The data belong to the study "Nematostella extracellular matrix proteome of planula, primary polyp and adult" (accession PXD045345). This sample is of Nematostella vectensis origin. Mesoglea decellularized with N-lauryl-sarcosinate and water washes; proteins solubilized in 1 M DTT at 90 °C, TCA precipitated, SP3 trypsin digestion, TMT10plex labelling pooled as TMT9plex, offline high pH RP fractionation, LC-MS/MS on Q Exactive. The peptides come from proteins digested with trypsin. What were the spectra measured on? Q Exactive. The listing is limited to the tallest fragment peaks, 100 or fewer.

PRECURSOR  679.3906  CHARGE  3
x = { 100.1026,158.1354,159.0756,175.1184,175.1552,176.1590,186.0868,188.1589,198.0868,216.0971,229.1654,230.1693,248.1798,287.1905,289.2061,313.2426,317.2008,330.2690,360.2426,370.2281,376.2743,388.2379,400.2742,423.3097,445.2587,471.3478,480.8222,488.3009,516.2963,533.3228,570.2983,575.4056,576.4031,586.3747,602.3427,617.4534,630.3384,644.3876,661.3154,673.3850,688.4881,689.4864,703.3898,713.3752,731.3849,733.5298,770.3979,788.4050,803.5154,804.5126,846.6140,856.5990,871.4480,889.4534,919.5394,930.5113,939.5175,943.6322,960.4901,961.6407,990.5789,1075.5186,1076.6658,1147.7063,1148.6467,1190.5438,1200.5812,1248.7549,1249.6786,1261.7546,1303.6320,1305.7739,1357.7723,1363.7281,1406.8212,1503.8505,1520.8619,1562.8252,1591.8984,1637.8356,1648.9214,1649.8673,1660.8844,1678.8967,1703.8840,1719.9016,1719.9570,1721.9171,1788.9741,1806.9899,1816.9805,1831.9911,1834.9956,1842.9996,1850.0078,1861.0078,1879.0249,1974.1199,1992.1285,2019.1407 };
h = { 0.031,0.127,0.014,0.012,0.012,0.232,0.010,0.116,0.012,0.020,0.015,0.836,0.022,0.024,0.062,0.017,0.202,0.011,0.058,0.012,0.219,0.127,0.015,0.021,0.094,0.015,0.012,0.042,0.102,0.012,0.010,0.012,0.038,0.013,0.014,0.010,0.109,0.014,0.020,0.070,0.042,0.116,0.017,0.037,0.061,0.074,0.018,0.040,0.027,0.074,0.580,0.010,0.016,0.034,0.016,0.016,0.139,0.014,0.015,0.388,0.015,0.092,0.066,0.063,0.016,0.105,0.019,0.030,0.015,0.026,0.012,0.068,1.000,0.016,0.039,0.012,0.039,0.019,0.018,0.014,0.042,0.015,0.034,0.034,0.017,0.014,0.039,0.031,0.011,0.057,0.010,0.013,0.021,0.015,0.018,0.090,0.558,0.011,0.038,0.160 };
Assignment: [+229.1629]-SAGANTGTADDLK[+229.1629]K[+229.1629]
How sure: 99%
Next best: none close
Modifications: a TMT 6/10/11-plex tag on the N-terminus, a TMT 6/10/11-plex tag on K13 and a TMT 6/10/11-plex tag on K14 | Formula: C78[13C]12H153N20[15N]3O29 | Calculated mass: 2035.1518 Da | Share of listed intensity explained: 53% | Backbone bonds with an ion: 13 of 13 | From protein: Uncharacterized protein (NEMVEDRAFT_v1g207973, A7S7G4) | Protein's organism: Nematostella vectensis | Neutral mass: 2035.150 Da
Annotated peaks: internal TG at 159.0756, internal AN at 186.0868, internal NT-H2O at 198.0868, internal NT at 216.0971, intact tag at 230.1693, a1+ at 289.2061, b1+ at 317.2008, a2+ at 360.2426, b2-H2O+ at 370.2281, y1+ at 376.2743, b2+ at 388.2379, b3+ at 445.2587, internal LK[+229.1629] at 471.3478, a4+ at 488.3009, b4+ at 516.2963, internal DLK[+229.1629] at 586.3747, a5+ at 602.3427, b5+ at 630.3384, y8-H2O++ at 644.3876, parent-H2O+++ at 673.3850, a6+ at 703.3898, b6-H2O+ at 713.3752, b6+ at 731.3849, y2+ at 733.5298, b7-H2O+ at 770.3979, b7+ at 788.4050, y3+ at 846.6140, b8-H2O+ at 871.4480, b8+ at 889.4534, y4-H2O+ at 943.6322, b9+ at 960.4901, y4+ at 961.6407, b10+ at 1075.5186, y5+ at 1076.6658, y6+ at 1147.7063, b11+ at 1190.5438, y7+ at 1248.7549, b12+ at 1303.6320, y8+ at 1305.7739, y9+ at 1406.8212, y10+ at 1520.8619, y11+ at 1591.8984, y12+ at 1648.9214, b13+ at 1660.8844, y13+ at 1719.9570